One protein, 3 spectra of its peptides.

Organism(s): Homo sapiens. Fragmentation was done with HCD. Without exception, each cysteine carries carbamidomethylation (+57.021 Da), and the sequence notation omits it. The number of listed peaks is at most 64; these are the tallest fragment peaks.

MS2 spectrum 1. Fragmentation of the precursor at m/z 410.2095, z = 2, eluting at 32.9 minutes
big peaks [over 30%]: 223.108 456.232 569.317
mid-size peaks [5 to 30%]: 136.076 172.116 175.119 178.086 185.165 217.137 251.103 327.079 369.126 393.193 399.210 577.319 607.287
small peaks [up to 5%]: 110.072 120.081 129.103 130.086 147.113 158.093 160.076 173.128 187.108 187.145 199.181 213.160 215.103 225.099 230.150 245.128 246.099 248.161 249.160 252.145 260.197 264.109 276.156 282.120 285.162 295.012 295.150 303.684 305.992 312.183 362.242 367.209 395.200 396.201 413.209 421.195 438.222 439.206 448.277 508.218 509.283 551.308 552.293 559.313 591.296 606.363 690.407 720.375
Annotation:
mz,ion
175.12,y1 +R
399.21,y3 +SH
456.23,y4 +G
569.32,y5 +I
285.16,y5++
251.10,b2 +SY
158.09,y1-NH3
295.15,y2-NH3
438.22,y4-H2O
439.21,y4-NH3
551.31,y5-H2O
552.29,y5-NH3
276.16,y5-H2O++
223.11,a2
225.10,internal SH
264.11,internal GSH-H2O
282.12,internal GSH
110.07,Imm-H
136.08,Imm-Y
Proposed sequence: SYIGSHR
How sure: firm

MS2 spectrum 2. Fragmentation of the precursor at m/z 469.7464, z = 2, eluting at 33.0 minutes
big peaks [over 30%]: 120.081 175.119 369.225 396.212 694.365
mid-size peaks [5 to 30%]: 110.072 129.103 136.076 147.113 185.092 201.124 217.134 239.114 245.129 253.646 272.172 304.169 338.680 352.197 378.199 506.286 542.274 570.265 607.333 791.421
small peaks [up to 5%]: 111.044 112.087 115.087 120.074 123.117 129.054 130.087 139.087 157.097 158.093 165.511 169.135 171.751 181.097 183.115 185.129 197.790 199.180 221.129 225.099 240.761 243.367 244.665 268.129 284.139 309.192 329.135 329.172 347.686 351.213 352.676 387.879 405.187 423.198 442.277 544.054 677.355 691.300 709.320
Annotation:
mz,ion
175.12,y1 +R
272.17,y2 +P
369.23,y3 +P
506.29,y4 +H
253.65,y4++
607.33,y5 +T
304.17,y5++
694.37,y6 +S
347.69,y6++
791.42,y7 +P
396.21,y7++
245.13,b2 +FP
570.27,b5 +STH
158.09,y1-NH3
351.21,y3-H2O
352.20,y3-NH3
338.68,y6-H2O++
217.13,a2
542.27,a5
157.10,internal PS-CO
185.09,internal PS
239.11,internal TH
423.20,internal PSTH
110.07,Imm-H
112.09,Imm-R-NH3
120.08,Imm-F
Proposed sequence: FPSTHPPR
How sure: firm

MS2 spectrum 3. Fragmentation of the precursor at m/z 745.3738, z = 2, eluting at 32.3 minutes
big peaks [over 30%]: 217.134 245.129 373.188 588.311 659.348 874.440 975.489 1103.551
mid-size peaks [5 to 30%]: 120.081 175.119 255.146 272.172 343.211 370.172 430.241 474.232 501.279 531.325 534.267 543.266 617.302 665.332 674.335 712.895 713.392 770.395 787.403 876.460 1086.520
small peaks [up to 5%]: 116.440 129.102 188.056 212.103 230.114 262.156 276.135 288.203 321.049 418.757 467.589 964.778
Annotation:
mz,ion
175.12,y1 +R
272.17,y2 +P
343.21,y3 +A
430.24,y4 +S
501.28,y5 +A
588.31,y6 +S
659.35,y7 +A
787.40,y8 +Q
874.44,y9 +S
975.49,y10 +T
1103.55,y11 +Q
674.34,y13++ +PF
255.15,y2-NH3
1086.52,y11-NH3
543.27,y11-H2O++
617.30,y12-NH3++
665.33,y13-H2O++
212.10,internal QT-H2O
217.13,internal PF-CO
230.11,internal QT
245.13,internal PF
276.14,internal FQ
373.19,internal PFQ
474.23,internal PFQT
120.08,Imm-F
Proposed sequence: AAPFQTSQASASAPR
How sure: firm

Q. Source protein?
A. E1A-binding protein p400 (EP400, Q96L91).